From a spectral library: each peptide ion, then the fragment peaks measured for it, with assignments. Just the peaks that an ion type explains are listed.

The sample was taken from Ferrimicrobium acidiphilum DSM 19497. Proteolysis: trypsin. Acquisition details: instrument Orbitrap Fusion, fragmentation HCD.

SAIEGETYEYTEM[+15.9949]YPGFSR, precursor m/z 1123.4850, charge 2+
159.076	6	b2
175.120	5	y1
243.134	8	internal IE
262.152	10	y2
265.119	4	internal TY
270.108	6	internal GET-H2O
272.161	18	b3
288.120	8	internal GET
401.204	11	b4
440.215	5	b5-H2O
456.176	4	internal YEY
458.225	5	b5
466.238	7	y4
546.270	4	y5-NH3
559.274	16	a6
563.296	100	y5
569.259	5	b6-H2O
587.270	11	b6
670.306	8	b7-H2O
688.312	6	b7
726.360	39	y6
809.391	10	y7-CH4SO
833.369	9	b8-H2O
873.393	22	y7
938.443	8	y8-CH4SO
962.410	6	b9-H2O
980.417	8	b9
1002.436	24	y8
1039.486	22	y9-CH4SO
1103.487	51	y9
1202.550	24	y10-CH4SO
1266.549	60	y10
1331.591	32	y11-CH4SO
1377.574	7	y11-H2O
1395.590	54	y11
1494.658	31	y12-CH4SO
1558.658	43	y12
1595.704	27	y13-CH4SO
1659.710	40	y13
1781.761	18	y15-CH4SO
1788.758	6	y14
1845.762	23	y15
1957.801	5	y16-NH3
1974.804	9	y16
Match probability: 99%

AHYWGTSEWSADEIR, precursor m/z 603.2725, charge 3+
159.078	3	internal GT
159.092	50	imm(W)
175.119	6	y1
189.087	2	internal TS
199.072	3	internal SE-H2O
209.104	11	b2
217.082	4	internal SE
274.118	1	internal WS
288.204	13	y2
345.675	2	y6^2
350.152	2	internal YW
372.167	17	b3
393.173	2	b7-H2O^2
417.247	12	y3
430.202	8	y7-NH3^2
438.715	6	y7^2
457.695	3	b8-H2O^2
530.249	2	a4
532.274	34	y4
558.248	7	b4
559.739	2	b9^2
560.243	2	b9^2 iso1
615.269	8	b5
672.328	4	y6-H2O
690.343	100	y6
698.306	8	b6-H2O
716.316	13	b6
785.338	12	b7-H2O
803.348	8	b7
858.406	3	y7-H2O
876.422	43	y7
904.395	4	a8
914.379	25	b8-H2O
932.391	40	b8
987.455	2	y8-H2O
1005.464	5	y8
1090.473	1	a9
1092.490	3	y9
1118.468	4	b9
1187.490	2	b10-H2O
Match probability: 99%

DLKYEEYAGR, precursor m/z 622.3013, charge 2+
175.119	2	y1
201.123	14	a2
229.117	1	b2
232.141	1	y2
242.186	3	internal LK
303.177	2	y3
339.203	2	b3-H2O
357.214	3	b3
466.241	8	y4
492.282	1	a4
499.243	2	y8-H2O^2
499.735	3	y8-NH3^2
502.268	3	b4-H2O
508.246	39	y8^2
520.277	8	b4
564.789	15	y9^2
595.284	15	y5
613.296	3	precursor-H2O^2
613.793	4	precursor-NH3^2
649.324	2	b5
706.319	3	y6-H2O
707.307	1	y6-NH3
724.327	39	y6
778.367	1	b6
887.391	100	y7
1015.487	17	y8
Match probability: 99%

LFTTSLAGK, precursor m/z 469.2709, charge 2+
120.080	52	imm(F)
204.132	11	y2
233.165	69	a2
261.159	19	b2
275.172	15	y3
460.268	14	precursor-H2O^2
475.291	17	y5
576.337	25	y6
677.384	100	y7
806.442	22	y8-H2O
824.448	26	y8
Match probability: 99%